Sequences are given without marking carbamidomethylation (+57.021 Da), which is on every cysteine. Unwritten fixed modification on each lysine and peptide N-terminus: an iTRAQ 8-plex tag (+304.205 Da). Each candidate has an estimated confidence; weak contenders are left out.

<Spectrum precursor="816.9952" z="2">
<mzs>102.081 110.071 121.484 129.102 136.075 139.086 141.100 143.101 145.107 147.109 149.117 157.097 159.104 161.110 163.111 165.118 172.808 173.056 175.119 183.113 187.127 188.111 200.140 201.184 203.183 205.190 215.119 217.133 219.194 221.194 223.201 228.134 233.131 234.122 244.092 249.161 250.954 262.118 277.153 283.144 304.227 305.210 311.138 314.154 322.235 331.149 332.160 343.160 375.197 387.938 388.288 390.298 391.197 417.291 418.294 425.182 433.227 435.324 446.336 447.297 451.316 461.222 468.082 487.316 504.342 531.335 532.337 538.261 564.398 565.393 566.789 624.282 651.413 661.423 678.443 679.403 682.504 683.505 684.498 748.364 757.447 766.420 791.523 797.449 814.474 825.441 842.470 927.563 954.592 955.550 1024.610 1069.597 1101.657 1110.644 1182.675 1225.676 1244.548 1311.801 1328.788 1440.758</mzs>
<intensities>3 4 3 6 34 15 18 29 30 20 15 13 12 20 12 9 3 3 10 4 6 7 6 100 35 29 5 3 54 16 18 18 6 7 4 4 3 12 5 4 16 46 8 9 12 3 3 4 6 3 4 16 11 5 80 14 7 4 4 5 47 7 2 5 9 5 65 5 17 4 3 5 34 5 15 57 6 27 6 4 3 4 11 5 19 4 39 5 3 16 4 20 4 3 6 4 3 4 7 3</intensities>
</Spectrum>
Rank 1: LNFYLNLK, 99%
Modified residues: only the fixed ones; Molecular formula: C64[13C]14H125N17[15N]2O18; Cleavages seen: 7 of 7; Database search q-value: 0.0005; Protein's organism: Phaeodactylum tricornutum; Precursor neutral mass: 1631.976 Da
Labelled peaks:
| m/z | ion |
|---|---|
| 136.075 | immonium Y |
| 305.210 | whole tag |
| 390.298 | a1 |
| 391.197 | int. YLN |
| 418.294 | b1 |
| 425.182 | int. NFY |
| 451.316 | y1 |
| 504.342 | a2 |
| 532.337 | b2 |
| 538.261 | int. NFYL |
| 564.398 | y2 |
| 651.413 | a3 |
| 661.423 | y3-NH3 |
| 678.443 | y3 |
| 679.403 | b3 |
| 791.523 | y4 |
| 814.474 | a4 |
| 825.441 | b4-NH3 |
| 842.470 | b4 |
| 954.592 | y5 |
| 955.550 | b5 |
| 1069.597 | b6 |
| 1101.657 | y6 |
| 1182.675 | b7 |

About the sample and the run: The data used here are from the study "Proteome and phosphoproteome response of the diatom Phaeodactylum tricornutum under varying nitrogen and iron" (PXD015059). Sample origin: Phaeodactylum tricornutum. Sample details: material: cells. Proteins were proteolysed with trypsin. Acquisition instrument: LTQ Orbitrap Velos.